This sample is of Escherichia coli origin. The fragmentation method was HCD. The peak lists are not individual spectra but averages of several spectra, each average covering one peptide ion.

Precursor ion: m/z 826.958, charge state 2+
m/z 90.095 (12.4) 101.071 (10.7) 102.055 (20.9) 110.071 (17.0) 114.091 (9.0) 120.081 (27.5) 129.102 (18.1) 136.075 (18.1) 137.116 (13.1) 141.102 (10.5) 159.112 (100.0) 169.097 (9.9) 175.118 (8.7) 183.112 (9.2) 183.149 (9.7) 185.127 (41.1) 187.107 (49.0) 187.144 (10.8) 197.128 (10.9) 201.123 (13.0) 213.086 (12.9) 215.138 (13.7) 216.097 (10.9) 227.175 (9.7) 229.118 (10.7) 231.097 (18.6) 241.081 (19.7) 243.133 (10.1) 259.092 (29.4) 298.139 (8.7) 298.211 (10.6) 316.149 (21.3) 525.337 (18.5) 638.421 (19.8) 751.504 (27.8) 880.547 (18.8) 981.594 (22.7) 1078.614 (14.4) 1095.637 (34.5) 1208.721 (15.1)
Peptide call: SVEELNTELLNLLR(+10.01) (confidence 0.99)
Theoretical neutral mass: 1651.9020 Da
Explained intensity: 76%
Cleavages seen: 11 of 13
Protein: Large ribosomal subunit protein uL29 (rpmC, P0A7M6)
Residues: 10-23
Protein's organism: Escherichia coli
Residues the ladder does not order: S1-V2, N11-L12
Peak labels:
m/z 90.095 (12.4) [unknown] 101.071 (10.7) [unknown] 102.055 (20.9) [imm(E)] 110.071 (17.0) [unknown] 114.091 (9.0) [unknown] 120.081 (27.5) [unknown] 129.102 (18.1) [unknown] 136.075 (18.1) [unknown] 137.116 (13.1) [unknown] 141.102 (10.5) [unknown] 159.112 (100.0) [a2] 169.097 (9.9) [b2-H2O] 175.118 (8.7) [unknown] 183.112 (9.2) [unknown] 183.149 (9.7) [unknown] 185.127 (41.1) [y1] 187.107 (49.0) [b2] 187.144 (10.8) [unknown] 197.128 (10.9) [unknown] 201.123 (13.0) [internal-VE-CO] 213.086 (12.9) [internal-TE-H2O] 215.138 (13.7) [internal-EL-CO] 216.097 (10.9) [internal-NT] 227.175 (9.7) [internal-LL] 229.118 (10.7) [internal-VE] 231.097 (18.6) [internal-TE] 241.081 (19.7) [internal-EE-H2O] 243.133 (10.1) [internal-EL] 259.092 (29.4) [internal-EE] 298.139 (8.7) [b3-H2O] 298.211 (10.6) [y2] 316.149 (21.3) [b3] 525.337 (18.5) [y4] 638.421 (19.8) [y5] 751.504 (27.8) [y6] 880.547 (18.8) [y7] 981.594 (22.7) [y8] 1078.614 (14.4) [y9-NH3] 1095.637 (34.5) [y9] 1208.721 (15.1) [y10]